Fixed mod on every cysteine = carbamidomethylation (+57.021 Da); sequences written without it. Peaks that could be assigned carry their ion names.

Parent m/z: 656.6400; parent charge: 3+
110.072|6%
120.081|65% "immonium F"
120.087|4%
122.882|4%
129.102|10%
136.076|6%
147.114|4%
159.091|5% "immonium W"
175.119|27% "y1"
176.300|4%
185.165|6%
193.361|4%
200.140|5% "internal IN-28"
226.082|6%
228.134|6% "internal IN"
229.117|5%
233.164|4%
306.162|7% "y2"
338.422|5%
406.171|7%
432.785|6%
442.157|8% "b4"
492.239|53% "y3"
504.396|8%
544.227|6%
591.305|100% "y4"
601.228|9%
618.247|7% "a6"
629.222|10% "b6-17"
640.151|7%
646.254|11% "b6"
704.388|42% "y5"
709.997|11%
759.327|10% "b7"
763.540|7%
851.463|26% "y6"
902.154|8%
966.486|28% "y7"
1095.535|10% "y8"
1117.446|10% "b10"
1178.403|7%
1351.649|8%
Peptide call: PDNN[Deamidated]GFINEDFIVWMR
ID confidence: fair
Next best: PDN[Deamidated]NGFINEDFIVWMR - speculative
The doubt is over which residue is modified.
Protein match: Cell cycle control protein 50A (TMEM30A, Q9NV96) | Location: 247-262 | Precursor neutral mass: 1966.898 Da

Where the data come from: Sample: Homo sapiens. The method of fragmentation was HCD.